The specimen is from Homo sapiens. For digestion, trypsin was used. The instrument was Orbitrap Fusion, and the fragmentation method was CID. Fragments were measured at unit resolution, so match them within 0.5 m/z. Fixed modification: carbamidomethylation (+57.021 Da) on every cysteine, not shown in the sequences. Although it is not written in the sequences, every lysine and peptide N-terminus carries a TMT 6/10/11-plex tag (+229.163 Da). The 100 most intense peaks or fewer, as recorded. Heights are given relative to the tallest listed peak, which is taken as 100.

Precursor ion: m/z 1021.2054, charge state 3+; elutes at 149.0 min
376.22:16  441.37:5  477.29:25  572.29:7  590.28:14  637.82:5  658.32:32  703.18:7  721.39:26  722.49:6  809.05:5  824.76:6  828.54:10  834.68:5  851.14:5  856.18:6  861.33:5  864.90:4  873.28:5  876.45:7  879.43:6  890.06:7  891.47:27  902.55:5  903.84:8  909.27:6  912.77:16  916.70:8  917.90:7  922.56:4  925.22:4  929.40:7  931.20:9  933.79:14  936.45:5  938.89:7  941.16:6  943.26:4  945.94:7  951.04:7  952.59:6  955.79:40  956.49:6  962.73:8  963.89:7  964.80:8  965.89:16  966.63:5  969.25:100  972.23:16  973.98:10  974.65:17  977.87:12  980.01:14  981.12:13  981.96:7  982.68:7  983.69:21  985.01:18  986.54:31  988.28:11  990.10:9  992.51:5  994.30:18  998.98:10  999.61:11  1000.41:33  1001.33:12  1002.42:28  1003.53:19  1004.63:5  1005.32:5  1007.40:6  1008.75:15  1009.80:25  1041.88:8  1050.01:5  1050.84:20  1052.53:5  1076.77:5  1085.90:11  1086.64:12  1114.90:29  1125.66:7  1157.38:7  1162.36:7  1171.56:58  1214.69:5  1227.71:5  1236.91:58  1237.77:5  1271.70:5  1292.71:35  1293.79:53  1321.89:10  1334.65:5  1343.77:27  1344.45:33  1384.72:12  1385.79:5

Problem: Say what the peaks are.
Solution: 376.22 = y1 +K, 477.29 = y2 +T, 590.28 = y3 +L, 721.39 = y4 +M, 891.47 = y6 +GI, 1125.66 = y8 +YA, 969.25 = b16^2, 1085.90 = b18^2 +YA, 1171.56 = b20^2 +GI, 1236.91 = b21^2 +M, 1343.77 = b23^2 +LT, 1292.71 = b10 or b22^2, 722.49 = y4 13C

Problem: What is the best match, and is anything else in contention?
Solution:
- TVDGM(+15.99)QQEGTPYTGILYAGIMLTK, probability 0.99

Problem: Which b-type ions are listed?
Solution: b16, b18, b20, b21 and b23.

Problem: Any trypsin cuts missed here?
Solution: There are none.